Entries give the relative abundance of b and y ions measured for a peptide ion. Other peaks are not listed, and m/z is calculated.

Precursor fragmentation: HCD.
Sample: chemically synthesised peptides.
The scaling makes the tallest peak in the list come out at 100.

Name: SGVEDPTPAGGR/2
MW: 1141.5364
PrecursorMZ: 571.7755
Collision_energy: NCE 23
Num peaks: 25
145.06 2 b2
175.12 1 y1
232.14 1 y2
244.13 38 b3
289.16 5 y3
328.18 8 y7^2
360.20 1 y4
373.17 29 b4
385.69 2 y8^2
450.21 9 y9^2
457.25 28 y5
488.20 57 b5
499.75 10 y10^2
528.26 3 y11^2
558.30 6 y6
585.25 2 b6
655.35 100 y7
686.30 11 b7
770.38 37 y8
783.35 1 b8
854.39 1 b9
899.42 27 y9
911.41 1 b10
968.43 1 b11
998.49 1 y10

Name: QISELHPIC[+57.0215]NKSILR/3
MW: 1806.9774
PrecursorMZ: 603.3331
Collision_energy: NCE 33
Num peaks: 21
175.12 21 y1
242.15 10 b2
288.20 6 y2
308.71 2 y5^2
329.18 2 b3
365.73 2 y6^2
401.29 8 y3
445.75 12 y7^2
488.32 38 y4
502.29 8 y8^2
550.82 100 y9^2
616.41 10 y5
619.35 34 y10^2
675.89 13 y11^2
730.46 14 y6
740.41 6 y12^2
783.92 65 y13^2
840.47 7 y14^2
890.49 35 y7
1003.57 11 y8
1100.62 73 y9

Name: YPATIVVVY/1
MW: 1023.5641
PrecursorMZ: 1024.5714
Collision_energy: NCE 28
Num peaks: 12
182.08 1 y1
261.12 7 b2
281.15 4 y2
332.16 10 b3
380.22 2 y3
433.21 27 b4
546.29 51 b5
592.37 1 y5
645.36 100 b6
744.43 86 b7
843.50 34 b8
861.51 2 y8

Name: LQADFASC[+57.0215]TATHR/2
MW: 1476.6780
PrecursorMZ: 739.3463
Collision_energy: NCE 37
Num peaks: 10
175.12 46 y1
242.15 74 b2
312.18 18 y2
585.31 18 y5
745.34 15 y6
832.37 71 y7
903.41 71 y8
1050.48 55 y9
1165.51 47 y10
1236.54 100 y11